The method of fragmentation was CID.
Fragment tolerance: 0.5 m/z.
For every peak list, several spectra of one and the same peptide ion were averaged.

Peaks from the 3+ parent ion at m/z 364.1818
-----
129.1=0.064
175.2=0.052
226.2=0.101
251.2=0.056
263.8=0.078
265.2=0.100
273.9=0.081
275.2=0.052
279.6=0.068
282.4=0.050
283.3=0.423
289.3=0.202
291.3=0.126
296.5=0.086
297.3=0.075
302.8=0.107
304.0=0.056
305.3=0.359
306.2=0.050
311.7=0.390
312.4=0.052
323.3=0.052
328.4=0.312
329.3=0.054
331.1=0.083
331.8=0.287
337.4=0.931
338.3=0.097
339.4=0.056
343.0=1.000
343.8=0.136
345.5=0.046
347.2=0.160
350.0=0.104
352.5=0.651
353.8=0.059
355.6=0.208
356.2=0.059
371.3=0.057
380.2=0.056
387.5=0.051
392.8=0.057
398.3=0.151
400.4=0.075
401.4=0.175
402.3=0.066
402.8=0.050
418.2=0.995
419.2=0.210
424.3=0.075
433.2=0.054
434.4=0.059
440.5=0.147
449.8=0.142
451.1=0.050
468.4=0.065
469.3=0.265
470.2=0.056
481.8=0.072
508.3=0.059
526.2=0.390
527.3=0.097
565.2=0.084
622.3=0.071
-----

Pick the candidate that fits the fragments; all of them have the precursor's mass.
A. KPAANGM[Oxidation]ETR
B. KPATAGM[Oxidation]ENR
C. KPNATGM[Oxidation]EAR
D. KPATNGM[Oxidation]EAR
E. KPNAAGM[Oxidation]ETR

B - KPATAGM[Oxidation]ENR. Number of matched b and y ions: 7 for A, 18 for B, 4 for C, 7 for D and 6 for E.

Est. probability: 0.99
Labelled peaks: 175.2 -> y1; 226.2 -> b2; 263.8 -> b6^2; 283.3 -> y4^2; 289.3 -> y2; 302.8 -> y5-H2O^2; 311.7 -> y5^2; 328.4 -> b7-H2O^2; 337.4 -> b7^2; 347.2 -> y6^2; 398.3 -> b4; 418.2 -> y3; 419.2 -> y3 isotope; 433.2 -> y8^2; 449.8 -> b9-H2O^2; 469.3 -> b5; 470.2 -> b5 isotope; 481.8 -> y9^2; 508.3 -> b6-H2O; 526.2 -> b6; 527.3 -> b6 isotope; 565.2 -> y4; 622.3 -> y5